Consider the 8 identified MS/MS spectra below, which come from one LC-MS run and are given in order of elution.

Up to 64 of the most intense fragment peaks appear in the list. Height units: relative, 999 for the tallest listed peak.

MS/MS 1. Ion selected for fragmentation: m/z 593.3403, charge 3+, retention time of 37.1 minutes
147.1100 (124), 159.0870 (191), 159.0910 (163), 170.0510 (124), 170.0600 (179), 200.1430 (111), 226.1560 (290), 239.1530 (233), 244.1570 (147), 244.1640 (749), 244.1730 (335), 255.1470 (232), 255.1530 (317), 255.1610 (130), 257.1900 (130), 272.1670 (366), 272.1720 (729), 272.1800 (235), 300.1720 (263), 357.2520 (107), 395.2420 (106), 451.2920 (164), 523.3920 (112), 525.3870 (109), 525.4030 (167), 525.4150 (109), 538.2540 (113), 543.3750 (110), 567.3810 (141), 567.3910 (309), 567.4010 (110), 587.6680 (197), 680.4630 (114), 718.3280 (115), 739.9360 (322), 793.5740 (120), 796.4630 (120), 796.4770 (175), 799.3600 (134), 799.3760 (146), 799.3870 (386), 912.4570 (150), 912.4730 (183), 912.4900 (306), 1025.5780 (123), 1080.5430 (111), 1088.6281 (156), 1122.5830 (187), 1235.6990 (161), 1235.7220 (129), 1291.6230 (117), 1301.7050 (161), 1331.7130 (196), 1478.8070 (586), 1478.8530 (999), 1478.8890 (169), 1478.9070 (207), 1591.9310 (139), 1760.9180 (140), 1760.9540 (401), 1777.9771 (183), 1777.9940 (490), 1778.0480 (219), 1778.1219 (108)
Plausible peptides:
  WIFNSEAHLLPILPK	secure, 99%
Marked peaks:
| m/z | ion |
|---|---|
| 147.1100 | y1 |
| 159.0910 | imm. W |
| 226.1560 | y2-H2O |
| 244.1640 | y2 |
| 272.1720 | a2 |
| 300.1720 | b2 |
| 357.2520 | y3 |
| 567.3910 | y5 |
| 587.6680 | precursor-NH3 3+ |
| 680.4630 | y6 |
| 739.9360 | y13 2+ |
| 793.5740 | y7 |
| 796.4630 | y14 2+ |
| 1080.5430 | b9-H2O |
| 1291.6230 | b11-NH3 |
| 1478.8530 | y13 |
| 1591.9310 | y14 |
| 1777.9940 | precursor |

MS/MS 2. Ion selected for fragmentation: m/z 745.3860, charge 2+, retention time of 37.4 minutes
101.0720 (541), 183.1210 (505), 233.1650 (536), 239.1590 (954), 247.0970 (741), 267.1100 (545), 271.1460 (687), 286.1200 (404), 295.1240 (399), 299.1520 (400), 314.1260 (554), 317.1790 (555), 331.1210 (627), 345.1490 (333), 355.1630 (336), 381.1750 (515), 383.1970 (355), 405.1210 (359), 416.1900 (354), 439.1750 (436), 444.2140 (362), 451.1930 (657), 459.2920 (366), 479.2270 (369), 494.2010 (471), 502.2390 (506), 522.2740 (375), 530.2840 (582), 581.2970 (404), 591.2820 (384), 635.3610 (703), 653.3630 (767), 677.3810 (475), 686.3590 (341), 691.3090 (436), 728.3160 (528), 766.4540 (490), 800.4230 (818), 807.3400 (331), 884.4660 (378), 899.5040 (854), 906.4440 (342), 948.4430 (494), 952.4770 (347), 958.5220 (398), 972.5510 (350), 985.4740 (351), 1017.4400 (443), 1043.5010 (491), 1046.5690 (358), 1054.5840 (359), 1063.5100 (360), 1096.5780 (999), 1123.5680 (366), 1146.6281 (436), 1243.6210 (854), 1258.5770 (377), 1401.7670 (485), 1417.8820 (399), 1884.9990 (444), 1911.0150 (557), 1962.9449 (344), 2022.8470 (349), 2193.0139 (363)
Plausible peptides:
  SDQLFYTKIFLD	secure, 99%
Marked peaks:
| m/z | ion |
|---|---|
| 101.0720 | imm. Q |
| 331.1210 | b3 |
| 444.2140 | b4 |
| 591.2820 | b5 |
| 635.3610 | y5 |
| 899.5040 | y7 |
| 1046.5690 | y8 |
| 1096.5780 | b9 |
| 1243.6210 | b10 |

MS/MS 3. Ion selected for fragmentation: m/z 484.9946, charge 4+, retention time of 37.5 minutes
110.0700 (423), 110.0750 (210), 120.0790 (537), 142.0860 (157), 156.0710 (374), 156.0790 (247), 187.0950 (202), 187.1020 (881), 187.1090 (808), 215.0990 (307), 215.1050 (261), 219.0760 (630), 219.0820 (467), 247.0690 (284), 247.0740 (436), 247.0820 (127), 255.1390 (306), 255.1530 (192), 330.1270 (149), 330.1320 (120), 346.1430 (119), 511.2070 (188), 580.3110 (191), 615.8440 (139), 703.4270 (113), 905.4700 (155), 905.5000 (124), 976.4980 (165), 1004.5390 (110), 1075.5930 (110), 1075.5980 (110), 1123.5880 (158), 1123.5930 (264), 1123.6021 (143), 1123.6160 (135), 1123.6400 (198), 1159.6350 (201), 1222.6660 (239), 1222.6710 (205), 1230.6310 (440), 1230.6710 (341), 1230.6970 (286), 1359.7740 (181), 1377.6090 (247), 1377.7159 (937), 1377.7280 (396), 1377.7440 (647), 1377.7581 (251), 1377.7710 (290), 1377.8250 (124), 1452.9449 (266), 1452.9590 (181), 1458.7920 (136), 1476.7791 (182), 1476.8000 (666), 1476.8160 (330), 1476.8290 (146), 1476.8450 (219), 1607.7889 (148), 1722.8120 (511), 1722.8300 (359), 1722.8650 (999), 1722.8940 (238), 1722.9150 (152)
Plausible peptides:
  DVDMVFASFIRKASDVH	secure, 99%
Marked peaks:
| m/z | ion |
|---|---|
| 110.0700 | imm. H |
| 120.0790 | imm. F |
| 156.0790 | y1 |
| 187.1090 | a2 |
| 215.1050 | b2 |
| 255.1390 | y2 |
| 330.1320 | b3 |
| 346.1430 | int(VDM) |
| 580.3110 | y10 2+ |
| 615.8440 | y11 2+ |
| 1159.6350 | y10 |
| 1230.6710 | y11 |
| 1359.7740 | y12-H2O |
| 1377.7280 | y12 |
| 1458.7920 | y13-H2O |
| 1476.8000 | y13 |
| 1607.7889 | y14 |
| 1722.8650 | y15 |

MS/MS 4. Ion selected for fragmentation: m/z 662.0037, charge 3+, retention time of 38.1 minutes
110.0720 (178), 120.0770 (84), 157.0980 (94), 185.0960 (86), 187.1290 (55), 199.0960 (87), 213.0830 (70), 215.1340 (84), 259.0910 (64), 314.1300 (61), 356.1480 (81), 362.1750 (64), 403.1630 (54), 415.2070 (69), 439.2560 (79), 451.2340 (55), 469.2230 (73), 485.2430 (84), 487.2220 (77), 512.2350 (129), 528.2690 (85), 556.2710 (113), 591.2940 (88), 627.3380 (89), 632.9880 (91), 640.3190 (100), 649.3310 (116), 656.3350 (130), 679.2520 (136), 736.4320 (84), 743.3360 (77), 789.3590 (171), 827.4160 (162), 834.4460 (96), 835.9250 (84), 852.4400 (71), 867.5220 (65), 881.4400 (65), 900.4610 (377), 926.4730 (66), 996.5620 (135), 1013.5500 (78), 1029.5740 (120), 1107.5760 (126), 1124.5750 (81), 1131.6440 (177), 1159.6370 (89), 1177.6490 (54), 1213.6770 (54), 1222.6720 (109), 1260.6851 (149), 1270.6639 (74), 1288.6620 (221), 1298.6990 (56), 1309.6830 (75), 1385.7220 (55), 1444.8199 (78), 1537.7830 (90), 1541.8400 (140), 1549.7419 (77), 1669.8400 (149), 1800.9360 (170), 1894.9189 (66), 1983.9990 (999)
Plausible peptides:
  SPEELLLRWANYHLEN	secure, 99%
Marked peaks:
| m/z | ion |
|---|---|
| 110.0720 | imm. H |
| 157.0980 | a2 |
| 185.0960 | b2 |
| 314.1300 | b3 |
| 356.1480 | int(PEE) |
| 469.2230 | int(PEEL) |
| 512.2350 | y4 |
| 528.2690 | a5 |
| 556.2710 | b5 |
| 632.9880 | y15 3+ |
| 649.3310 | y10-H2O 2+ |
| 656.3350 | precursor-NH3 3+ |
| 789.3590 | y6 |
| 827.4160 | y13-NH3 2+ |
| 835.9250 | y13 2+ |
| 900.4610 | y14 2+ |
| 926.4730 | b15 2+ |
| 1107.5760 | b9-NH3 |
| 1124.5750 | b9 |
| 1177.6490 | b10-H2O |
| 1309.6830 | b11 |
| 1541.8400 | y12 |
| 1983.9990 | precursor |

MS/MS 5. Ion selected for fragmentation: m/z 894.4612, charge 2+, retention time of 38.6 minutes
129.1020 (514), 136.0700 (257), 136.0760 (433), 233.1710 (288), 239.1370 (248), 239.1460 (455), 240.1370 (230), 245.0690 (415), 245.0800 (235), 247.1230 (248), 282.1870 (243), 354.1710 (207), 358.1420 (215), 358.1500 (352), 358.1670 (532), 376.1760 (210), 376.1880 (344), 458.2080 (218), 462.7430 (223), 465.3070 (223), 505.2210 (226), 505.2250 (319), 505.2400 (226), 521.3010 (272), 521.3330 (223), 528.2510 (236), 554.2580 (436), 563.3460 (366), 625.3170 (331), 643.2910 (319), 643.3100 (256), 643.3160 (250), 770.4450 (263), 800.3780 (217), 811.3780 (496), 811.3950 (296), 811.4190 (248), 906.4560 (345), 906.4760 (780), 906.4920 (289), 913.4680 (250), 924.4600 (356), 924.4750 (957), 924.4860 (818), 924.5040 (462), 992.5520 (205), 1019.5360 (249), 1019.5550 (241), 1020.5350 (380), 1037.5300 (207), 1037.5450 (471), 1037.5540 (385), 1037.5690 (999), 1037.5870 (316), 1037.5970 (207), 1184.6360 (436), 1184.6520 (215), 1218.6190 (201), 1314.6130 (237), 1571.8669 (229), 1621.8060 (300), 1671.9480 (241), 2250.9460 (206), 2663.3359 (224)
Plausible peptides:
  EAEKNAPAIIFIDELD	secure, 99%
Marked peaks:
| m/z | ion |
|---|---|
| 240.1370 | int(APA) |
| 247.1230 | y2 |
| 358.1670 | y3-H2O |
| 376.1760 | y3 |
| 376.1880 | int(FID) |
| 462.7430 | b9 2+ |
| 505.2250 | int(FIDE) |
| 554.2580 | b5-H2O |
| 643.3100 | b6 |
| 811.3950 | b8 |
| 906.4760 | b9-H2O |
| 924.4750 | b9 |
| 1019.5550 | b10-H2O |
| 1020.5350 | b10-NH3 |
| 1037.5690 | b10 |
| 1184.6360 | b11 |

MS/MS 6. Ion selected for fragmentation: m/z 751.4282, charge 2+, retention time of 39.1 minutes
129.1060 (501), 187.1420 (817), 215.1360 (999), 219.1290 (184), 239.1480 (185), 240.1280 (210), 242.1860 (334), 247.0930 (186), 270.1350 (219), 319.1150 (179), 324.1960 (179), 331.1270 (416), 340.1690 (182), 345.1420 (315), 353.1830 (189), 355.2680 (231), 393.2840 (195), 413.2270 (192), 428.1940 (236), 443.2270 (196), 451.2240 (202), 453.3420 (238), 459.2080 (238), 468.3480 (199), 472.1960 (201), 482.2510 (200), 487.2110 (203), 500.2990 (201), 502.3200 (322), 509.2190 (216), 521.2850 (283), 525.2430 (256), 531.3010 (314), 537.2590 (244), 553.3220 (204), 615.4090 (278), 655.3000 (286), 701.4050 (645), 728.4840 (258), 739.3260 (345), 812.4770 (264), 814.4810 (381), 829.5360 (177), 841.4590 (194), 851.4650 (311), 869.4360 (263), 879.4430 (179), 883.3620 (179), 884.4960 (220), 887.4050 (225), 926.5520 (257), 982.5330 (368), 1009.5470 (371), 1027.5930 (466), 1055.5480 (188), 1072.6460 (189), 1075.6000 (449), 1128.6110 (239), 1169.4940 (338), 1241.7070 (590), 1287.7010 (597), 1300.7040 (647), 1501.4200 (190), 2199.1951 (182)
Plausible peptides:
  TITNDGATILKLLE	secure, 99%
Marked peaks:
| m/z | ion |
|---|---|
| 187.1420 | a2 |
| 215.1360 | b2 |
| 331.1270 | int(TND) |
| 345.1420 | int(DGAT) |
| 355.2680 | int(ILK) |
| 468.3480 | int(ILKL) |
| 502.3200 | y4 |
| 615.4090 | y5 |
| 655.3000 | b7-H2O |
| 728.4840 | y6 |
| 829.5360 | y7 |
| 869.4360 | b9-H2O |
| 982.5330 | b10-H2O |
| 1072.6460 | y10 |
| 1128.6110 | b11 |
| 1241.7070 | b12 |
| 1287.7010 | y12 |

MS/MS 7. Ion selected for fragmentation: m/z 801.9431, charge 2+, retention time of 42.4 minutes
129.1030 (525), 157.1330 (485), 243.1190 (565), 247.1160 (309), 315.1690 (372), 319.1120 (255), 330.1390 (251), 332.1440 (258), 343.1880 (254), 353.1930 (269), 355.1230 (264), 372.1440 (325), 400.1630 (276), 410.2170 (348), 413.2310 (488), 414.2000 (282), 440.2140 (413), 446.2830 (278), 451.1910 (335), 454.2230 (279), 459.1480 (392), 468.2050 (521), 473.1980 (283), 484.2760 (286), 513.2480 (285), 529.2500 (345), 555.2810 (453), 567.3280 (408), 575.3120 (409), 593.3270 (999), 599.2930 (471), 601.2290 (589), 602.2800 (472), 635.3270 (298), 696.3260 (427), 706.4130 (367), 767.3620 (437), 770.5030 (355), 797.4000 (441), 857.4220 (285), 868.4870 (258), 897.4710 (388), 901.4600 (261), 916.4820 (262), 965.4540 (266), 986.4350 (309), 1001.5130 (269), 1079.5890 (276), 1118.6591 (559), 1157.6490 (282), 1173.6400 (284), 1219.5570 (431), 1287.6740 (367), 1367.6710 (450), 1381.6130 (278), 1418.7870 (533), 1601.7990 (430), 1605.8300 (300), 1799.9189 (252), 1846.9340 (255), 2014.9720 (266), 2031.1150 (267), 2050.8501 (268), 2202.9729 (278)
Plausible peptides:
  AIDNAADLLIFGKEL	probable, 90%
Marked peaks:
| m/z | ion |
|---|---|
| 157.1330 | a2 |
| 315.1690 | int(GKE) |
| 414.2000 | b4 |
| 446.2830 | int(IFGK) |
| 468.2050 | b5-NH3 |
| 575.3120 | y5-H2O |
| 593.3270 | y5 |
| 706.4130 | y6 |
| 767.3620 | b8-NH3 |
| 897.4710 | b9 |
| 1118.6591 | y10 |
| 1157.6490 | b11 |
| 1418.7870 | y13 |

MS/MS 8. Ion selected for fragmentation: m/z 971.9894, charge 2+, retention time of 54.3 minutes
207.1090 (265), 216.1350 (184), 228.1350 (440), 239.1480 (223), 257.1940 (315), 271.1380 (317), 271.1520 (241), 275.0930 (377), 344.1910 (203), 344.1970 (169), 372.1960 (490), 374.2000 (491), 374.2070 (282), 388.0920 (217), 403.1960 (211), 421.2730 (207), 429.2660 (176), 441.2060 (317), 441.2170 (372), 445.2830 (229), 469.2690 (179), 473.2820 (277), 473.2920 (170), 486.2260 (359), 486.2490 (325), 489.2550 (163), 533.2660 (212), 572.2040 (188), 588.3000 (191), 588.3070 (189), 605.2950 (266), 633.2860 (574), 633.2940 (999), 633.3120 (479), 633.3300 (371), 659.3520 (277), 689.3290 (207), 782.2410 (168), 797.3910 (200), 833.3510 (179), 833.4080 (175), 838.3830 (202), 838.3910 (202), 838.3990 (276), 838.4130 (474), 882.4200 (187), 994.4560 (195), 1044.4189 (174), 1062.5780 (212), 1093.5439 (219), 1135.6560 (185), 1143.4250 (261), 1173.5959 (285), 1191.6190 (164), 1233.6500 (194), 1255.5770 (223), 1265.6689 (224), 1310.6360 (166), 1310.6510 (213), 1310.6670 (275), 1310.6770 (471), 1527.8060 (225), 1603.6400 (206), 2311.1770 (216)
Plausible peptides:
  (pyro)-QFINFPIYVWSSKTET	probable, 90%
Marked peaks:
| m/z | ion |
|---|---|
| 344.1970 | a3 |
| 372.1960 | b3 |
| 486.2260 | b4 |
| 633.3120 | b5 |
| 797.3910 | b13 2+ |
| 838.3910 | y7 |
| 1310.6670 | y11 |

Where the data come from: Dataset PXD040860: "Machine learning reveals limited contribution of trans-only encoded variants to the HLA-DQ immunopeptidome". Sampled organism(s): Homo sapiens. Conditions of this sample: run type: fraction series; strain: IHW09013; material: HLA-homozygous B lymphoblastoid cells; medium: RPMI with 15% fetal bovine serum and sodium pyruvate; extract: HLA-DQ-bound peptides (SPVL3 antibody affinity eluate); fraction: RP-HPLC fraction 26. Undigested sample; no protease applied. Data were collected on TripleTOF 5600.